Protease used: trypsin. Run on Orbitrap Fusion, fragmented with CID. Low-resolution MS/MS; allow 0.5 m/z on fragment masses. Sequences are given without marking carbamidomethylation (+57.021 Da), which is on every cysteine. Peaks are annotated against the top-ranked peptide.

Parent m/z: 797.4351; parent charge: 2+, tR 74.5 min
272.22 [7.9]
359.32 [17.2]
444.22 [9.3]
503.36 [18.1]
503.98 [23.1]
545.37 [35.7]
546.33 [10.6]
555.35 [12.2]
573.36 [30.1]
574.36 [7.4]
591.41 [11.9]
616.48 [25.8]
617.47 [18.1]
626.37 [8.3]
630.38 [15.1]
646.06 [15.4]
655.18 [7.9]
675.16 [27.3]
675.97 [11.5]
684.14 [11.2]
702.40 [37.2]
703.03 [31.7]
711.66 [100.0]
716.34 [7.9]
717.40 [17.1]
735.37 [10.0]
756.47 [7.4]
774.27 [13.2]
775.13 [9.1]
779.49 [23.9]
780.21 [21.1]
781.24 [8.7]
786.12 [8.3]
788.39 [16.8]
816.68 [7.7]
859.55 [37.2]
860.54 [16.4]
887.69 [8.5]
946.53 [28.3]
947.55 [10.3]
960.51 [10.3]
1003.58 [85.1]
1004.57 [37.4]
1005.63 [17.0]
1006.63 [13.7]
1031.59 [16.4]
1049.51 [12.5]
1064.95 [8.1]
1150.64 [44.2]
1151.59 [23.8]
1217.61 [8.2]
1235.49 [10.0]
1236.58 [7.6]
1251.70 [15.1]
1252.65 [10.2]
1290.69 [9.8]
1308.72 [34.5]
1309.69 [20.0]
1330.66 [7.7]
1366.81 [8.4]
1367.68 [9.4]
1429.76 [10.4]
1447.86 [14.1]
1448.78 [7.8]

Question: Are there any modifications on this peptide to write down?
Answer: No modifications to list.

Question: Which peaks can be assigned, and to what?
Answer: [(359.32, "y3 +LVK"), (545.37, "y4 +W"), (616.48, "y5 +A"), (859.55, "y7 +GW"), (946.53, "y8 +S"), (1003.58, "y9 +G"), (1150.64, "y10 +F"), (1251.70, "y11 +T"), (626.37, "y11(2+)"), (1308.72, "y12 +G"), (655.18, "y12(2+)"), (711.66, "y13(2+) +I"), (444.22, "b5"), (591.41, "b6 +F"), (735.37, "b8 +GS"), (1049.51, "b11 +GWA"), (1235.49, "b12 +W"), (1447.86, "b14 +LV"), (1290.69, "y12-H2O"), (646.06, "y12-H2O(2+)"), (702.40, "y13-H2O(2+)"), (573.36, "b6-H2O"), (630.38, "b7-H2O"), (717.40, "b8-H2O"), (960.51, "b10-H2O"), (1031.59, "b11-H2O"), (1217.61, "b12-H2O"), (1330.66, "b13-H2O"), (1429.76, "b14-H2O"), (788.39, "precursor-H2O(2+)"), (546.33, "y4 isotope"), (860.54, "y7 isotope"), (947.55, "y8 isotope"), (1004.57, "y9 isotope"), (1151.59, "y10 isotope"), (1236.58, "b12 isotope"), (1252.65, "y11 isotope"), (1309.69, "y12 isotope"), (1448.78, "b14 isotope")]

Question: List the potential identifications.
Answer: TAIGTFGSGWAWLVK
Estimated probability: 99%
Competing matches: none in contention

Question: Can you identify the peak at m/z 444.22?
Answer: The ion observed at m/z 444.22 is b5. It represents the first 5 residues (TAIGT), charge 1+.

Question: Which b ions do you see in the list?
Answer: b5, b6, b8, b11, b12 and b14.

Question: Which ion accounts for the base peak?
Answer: The m/z 711.66 peak is y13(2+), meaning the last 13 residues (IGTFGSGWAWLVK), charge 2+.